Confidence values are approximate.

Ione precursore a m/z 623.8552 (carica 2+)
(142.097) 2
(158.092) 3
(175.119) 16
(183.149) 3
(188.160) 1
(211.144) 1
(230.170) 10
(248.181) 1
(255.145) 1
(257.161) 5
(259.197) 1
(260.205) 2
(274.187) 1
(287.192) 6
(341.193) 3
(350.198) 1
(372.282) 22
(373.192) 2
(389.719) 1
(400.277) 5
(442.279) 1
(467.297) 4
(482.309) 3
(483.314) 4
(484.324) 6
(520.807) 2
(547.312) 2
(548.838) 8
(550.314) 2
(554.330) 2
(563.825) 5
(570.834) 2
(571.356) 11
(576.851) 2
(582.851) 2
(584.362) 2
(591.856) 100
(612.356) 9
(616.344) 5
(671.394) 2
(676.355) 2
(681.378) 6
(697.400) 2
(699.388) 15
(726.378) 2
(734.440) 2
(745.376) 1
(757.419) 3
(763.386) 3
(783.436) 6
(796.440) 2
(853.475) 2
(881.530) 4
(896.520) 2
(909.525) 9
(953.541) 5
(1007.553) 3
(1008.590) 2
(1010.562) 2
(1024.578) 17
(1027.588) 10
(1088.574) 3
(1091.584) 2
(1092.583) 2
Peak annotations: y1-NH3 158.092, y1 175.119, cleaved tag 230.170, y2-NH3 257.161, a1 259.197, y2 274.187, b1 287.192, a2 372.282, b2 400.277, y4-NH3 467.297, b3-CH4SO 483.314, y4 484.324, b3 547.312, y5-NH3 554.330, y5 571.356, precursor-CH4SO²⁺ 591.856, b4-CH4SO 612.356, b4 676.355, b5-CH4SO 699.388, b5-H2O 745.376, b5 763.386, y7-CH4SO 783.436, b6-CH4SO 796.440, y8-CH4SO 896.520, b7-CH4SO 909.525, b8-CH4SO 1008.590
Possible peptides:
#1 [TMT6plex]-GIM[Oxidation]ESPIVR - 99%
Modified residues: a TMT 6/10/11-plex tag on the N-terminus and oxidation on M3
Formula: C51[13C]4H96N13[15N]O16S
Precursor neutral mass: 1245.696 Da

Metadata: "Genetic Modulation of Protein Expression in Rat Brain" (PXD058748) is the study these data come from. The biological material was derived from Rattus norvegicus. Sample details: material: whole brain. Cleavage enzyme: trypsin. The peptide ions were fragmented by HCD; the mass spectrometer was Orbitrap Fusion.